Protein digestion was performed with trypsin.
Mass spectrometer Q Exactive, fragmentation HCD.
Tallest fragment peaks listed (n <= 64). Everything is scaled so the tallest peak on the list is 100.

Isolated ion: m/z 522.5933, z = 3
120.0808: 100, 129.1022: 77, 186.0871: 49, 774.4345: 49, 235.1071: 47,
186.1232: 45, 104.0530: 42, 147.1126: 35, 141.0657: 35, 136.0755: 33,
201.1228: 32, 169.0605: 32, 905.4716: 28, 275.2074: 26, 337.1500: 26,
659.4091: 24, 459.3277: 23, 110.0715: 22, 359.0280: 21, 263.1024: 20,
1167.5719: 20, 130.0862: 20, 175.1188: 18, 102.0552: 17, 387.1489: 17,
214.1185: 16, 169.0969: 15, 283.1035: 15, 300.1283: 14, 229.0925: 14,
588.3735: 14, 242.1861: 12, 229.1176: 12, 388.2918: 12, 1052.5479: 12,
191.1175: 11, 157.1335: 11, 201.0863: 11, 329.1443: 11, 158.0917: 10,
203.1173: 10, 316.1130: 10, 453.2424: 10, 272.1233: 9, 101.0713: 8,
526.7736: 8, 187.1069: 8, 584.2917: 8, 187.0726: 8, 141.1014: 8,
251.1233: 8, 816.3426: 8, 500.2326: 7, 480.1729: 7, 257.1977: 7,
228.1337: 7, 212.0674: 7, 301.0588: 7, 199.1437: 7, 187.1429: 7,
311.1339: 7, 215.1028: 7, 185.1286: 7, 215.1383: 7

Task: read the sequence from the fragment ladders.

In neutral form, the 3+ precursor at m/z 522.5933 has a mass of 1564.758 Da.

The y series is read from the C-terminus and starts from water plus a proton (19.018):
y1 147.1126: +128.0948 = K
y2 275.2074: +128.0948 = K
y3 388.2918: +113.0844 = L/I
y4 459.3277: +71.0359 = A
y5 588.3735: +129.0458 = E
y6 659.4091: +71.0356 = A
y7 774.4345: +115.0254 = D
y8 905.4716: +131.0371 = M
y9 1052.5479: +147.0763 = F
y10 1167.5719: +115.0240 = D
From the final y ion to the whole peptide (MH+): 398.19 = residues not identified by this step

For the b series, read from the N-terminus and start from a proton (1.007):
b2 186.0871: +185.0798 = possibly A + N, or G + Q
b3 300.1283: +114.0412 = N

b 300.1283 plus y 1167.5719 differs from the neutral mass plus two protons by 99.07 = V

Reading, N- to C-terminus: <185.0798>NVDFMDAEALKK (unresolved stretches are given as masses). Each L may be isoleucine.

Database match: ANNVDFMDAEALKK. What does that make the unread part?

AN accounts for the 185.0798 gap (calc. 185.080).
The peptide's calculated mass is 1564.756 Da.

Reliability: 99%
Assigned peaks: 102.0552 -> immonium E; 104.0530 -> immonium M; 120.0808 -> immonium F; 129.1022 -> y1-H2O; 130.0862 -> y1-NH3; 147.1126 -> y1; 157.1335 -> int(AL-CO); 158.0917 -> a2; 169.0605 -> b2-NH3; 185.1286 -> int(AL); 186.0871 -> b2; 186.1232 -> int(NV-CO); 187.0726 -> int(DA); 187.1069 -> int(VD-CO); 201.0863 -> int(AE); 214.1185 -> int(NV); 215.1028 -> int(VD); 229.0925 -> int(NN); 235.1071 -> int(DF-CO); 242.1861 -> int(LK); 257.1977 -> y2-H2O; 263.1024 -> int(DF); 272.1233 -> int(AEA); 275.2074 -> y2; 283.1035 -> b3-NH3; 300.1283 -> b3; 316.1130 -> int(DAE); 329.1443 -> int(NVD); 387.1489 -> int(DAEA); 388.2918 -> y3; 453.2424 -> y8^2+; 459.3277 -> y4; 526.7736 -> y9^2+; 584.2917 -> y10^2+; 588.3735 -> y5; 659.4091 -> y6; 774.4345 -> y7; 905.4716 -> y8; 1052.5479 -> y9; 1167.5719 -> y10